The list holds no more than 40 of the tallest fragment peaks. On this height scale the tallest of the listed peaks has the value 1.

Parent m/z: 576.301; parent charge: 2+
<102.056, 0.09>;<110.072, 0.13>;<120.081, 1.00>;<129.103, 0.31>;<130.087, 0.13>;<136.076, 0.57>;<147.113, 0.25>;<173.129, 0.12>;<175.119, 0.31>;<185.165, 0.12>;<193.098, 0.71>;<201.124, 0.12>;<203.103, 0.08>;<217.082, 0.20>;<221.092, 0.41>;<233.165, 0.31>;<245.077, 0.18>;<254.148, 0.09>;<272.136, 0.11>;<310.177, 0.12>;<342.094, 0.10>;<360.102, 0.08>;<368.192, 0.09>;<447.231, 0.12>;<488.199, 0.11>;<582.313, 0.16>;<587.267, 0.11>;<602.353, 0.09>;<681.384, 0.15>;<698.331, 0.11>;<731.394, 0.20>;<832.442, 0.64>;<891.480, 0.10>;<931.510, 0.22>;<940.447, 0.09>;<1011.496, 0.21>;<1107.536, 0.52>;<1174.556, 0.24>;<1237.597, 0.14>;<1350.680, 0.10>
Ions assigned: 102.056 (imm. E) | 129.103 (y1-H2O) | 130.087 (y1-NH3) | 136.076 (imm. Y) | 147.113 (y1) | 193.098 (a2) | 221.092 (b2) | 488.199 (internal TEQE) | 602.353 (y5) | 731.394 (y6) | 832.442 (y7) | 931.510 (y8)
Ranked matches: {"GYVTEQEVVK": "99%"}
Mods: none | Backbone bonds with an ion: 5 of 9 | Protein's organism: Trypanosoma brucei

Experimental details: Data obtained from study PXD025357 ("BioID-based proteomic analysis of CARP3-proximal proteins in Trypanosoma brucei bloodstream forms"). Sample origin: Trypanosoma brucei. Recorded for this sample: material: cells; time: bloodstream form. The proteins had been digested by trypsin. Spectra were acquired on Q Exactive. Note that fragments of known charge are reported as if singly charged.